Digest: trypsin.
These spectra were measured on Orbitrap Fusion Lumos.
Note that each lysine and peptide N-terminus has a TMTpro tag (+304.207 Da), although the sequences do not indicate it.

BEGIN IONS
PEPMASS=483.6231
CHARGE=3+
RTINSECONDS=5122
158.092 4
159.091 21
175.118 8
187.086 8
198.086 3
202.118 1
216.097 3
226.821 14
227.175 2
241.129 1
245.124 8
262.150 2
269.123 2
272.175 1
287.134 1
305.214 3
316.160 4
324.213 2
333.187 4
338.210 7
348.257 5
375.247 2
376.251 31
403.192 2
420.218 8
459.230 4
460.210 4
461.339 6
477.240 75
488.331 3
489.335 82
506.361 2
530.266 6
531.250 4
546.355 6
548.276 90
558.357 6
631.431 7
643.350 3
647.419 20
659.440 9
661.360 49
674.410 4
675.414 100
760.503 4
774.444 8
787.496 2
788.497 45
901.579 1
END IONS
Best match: ALWLLAGSASR 0.99
Mods: only the fixed ones; Molecular formula: C60[13C]7H110N16[15N]2O17; Monoisotopic mass: 1447.8472 Da; Error: +0.2 ppm; Measured neutral mass: 1447.847 Da; Order not fixed by the main ion series: none
Annotated peaks: 175.118 -> y(1) | 262.150 -> y(2) | 333.187 -> y(3) | 420.218 -> y(4) | 477.240 -> y(5) | 548.276 -> y(6) | 661.360 -> y(7) | 774.444 -> y(8) | 376.251 -> b(1) | 489.335 -> b(2) | 675.414 -> b(3) | 788.497 -> b(4) | 901.579 -> b(5) | 158.092 -> y(1)-NH3 | 245.124 -> y(2)-NH3 | 316.160 -> y(3)-NH3 | 403.192 -> y(4)-NH3 | 459.230 -> y(5)-H2O | 460.210 -> y(5)-NH3 | 530.266 -> y(6)-H2O | 531.250 -> y(6)-NH3 | 643.350 -> y(7)-H2O | 348.257 -> a(1) | 461.339 -> a(2) | 647.419 -> a(3) | 760.503 -> a(4) | 198.086 -> AGS-H2O internal | 216.097 -> AGS internal | 227.175 -> LL internal | 287.134 -> AGSA internal | 159.091 -> immonium W | 305.214 -> tag ion